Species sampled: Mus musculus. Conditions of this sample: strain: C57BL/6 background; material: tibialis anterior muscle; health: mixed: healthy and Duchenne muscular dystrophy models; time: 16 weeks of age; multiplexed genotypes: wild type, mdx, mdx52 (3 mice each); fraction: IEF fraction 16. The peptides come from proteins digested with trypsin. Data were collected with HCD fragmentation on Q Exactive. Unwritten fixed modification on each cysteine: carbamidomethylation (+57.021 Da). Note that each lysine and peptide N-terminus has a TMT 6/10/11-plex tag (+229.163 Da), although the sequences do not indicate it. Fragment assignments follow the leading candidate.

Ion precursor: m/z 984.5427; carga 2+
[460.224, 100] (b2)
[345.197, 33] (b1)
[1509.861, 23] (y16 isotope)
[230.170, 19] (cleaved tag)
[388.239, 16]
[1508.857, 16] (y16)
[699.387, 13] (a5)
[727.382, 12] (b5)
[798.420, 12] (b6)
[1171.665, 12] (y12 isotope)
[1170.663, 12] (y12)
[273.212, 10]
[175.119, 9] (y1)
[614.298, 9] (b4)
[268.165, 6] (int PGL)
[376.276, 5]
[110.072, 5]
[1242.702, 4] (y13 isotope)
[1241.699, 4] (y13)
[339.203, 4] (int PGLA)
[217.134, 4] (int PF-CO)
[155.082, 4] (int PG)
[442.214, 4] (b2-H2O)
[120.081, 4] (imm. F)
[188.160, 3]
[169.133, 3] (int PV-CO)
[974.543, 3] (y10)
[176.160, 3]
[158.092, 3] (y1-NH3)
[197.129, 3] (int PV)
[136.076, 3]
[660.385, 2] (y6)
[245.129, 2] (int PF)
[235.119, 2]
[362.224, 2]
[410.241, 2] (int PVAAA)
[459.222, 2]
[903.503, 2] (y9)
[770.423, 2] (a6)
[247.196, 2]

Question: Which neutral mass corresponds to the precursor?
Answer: The m/z less the proton mass (1.00728), all multiplied by 2, is 1967.071 Da.

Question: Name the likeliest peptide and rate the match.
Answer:
1) DDPGLAPVAAATGPFLAR [confident]

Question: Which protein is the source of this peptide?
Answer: Potassium voltage-gated channel subfamily A member 7 (Kcna7, Q17ST2), residues 205 to 222.